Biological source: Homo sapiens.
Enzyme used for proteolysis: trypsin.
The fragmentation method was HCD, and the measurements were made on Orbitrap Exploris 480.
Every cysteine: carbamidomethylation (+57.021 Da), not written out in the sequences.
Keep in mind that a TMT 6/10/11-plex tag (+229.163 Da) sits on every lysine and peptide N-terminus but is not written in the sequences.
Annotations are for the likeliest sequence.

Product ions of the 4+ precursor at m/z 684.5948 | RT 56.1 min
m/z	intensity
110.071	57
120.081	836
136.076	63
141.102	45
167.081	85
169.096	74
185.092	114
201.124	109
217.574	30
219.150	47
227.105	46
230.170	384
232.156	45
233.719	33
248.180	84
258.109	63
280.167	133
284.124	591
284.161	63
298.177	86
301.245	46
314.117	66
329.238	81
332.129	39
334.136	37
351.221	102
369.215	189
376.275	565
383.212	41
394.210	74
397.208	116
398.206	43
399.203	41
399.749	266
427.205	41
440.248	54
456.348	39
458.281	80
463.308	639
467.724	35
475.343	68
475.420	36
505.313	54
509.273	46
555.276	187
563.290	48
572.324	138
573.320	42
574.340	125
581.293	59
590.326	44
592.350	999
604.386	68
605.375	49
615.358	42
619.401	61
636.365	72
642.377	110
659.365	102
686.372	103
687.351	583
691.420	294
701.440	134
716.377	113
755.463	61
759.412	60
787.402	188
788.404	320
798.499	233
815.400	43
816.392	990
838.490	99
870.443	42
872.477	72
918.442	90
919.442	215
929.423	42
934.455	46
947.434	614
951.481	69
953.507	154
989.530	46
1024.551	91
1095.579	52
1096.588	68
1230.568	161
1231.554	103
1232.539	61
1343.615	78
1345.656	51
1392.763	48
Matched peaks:
m/z 376.28: y1
m/z 463.31: y2
m/z 232.16: y2++
m/z 592.35: y3
m/z 691.42: y4
m/z 838.49: y5
m/z 953.51: y6
m/z 1024.55: y7
m/z 1095.58: y8
m/z 1392.76: y11
m/z 329.24: b1
m/z 458.28: b2
m/z 572.32: b3
m/z 687.35: b4
m/z 816.39: b5
m/z 947.43: b6
m/z 574.34: y3-H2O
m/z 929.42: b6-H2O
m/z 301.25: a1
m/z 788.40: a5
m/z 919.44: a6
m/z 141.10: int(PA-CO)
m/z 167.08: int(PS-H2O)
m/z 169.10: int(PA)
m/z 185.09: int(PS)
m/z 201.12: int(SL)
m/z 258.11: int(AAD)
m/z 280.17: int(LPS-H2O)
m/z 284.12: int(PAD)
m/z 298.18: int(LPS)
m/z 369.22: int(PSLA)
m/z 397.21: int(PADL)
m/z 440.25: int(PSLAA)
m/z 555.28: int(PSLAAD)
m/z 581.29: int(PADLPS)
m/z 120.08: imm(F)
m/z 230.17: whole tag
m/z 1096.59: y8 13C
Candidates:
#1 VENDEMPADLPSLAADFVESK, good, 90%
Modified residues: only the fixed ones
Theoretical neutral mass: 2734.3777 Da
Mass error: -10.1 ppm
Backbone bonds with an ion: 15 of 20
Source protein: Albumin (ALB, P02768)
Taxon: Homo sapiens
Precursor neutral mass: 2734.350 Da
Termini: one end was not made by the enzyme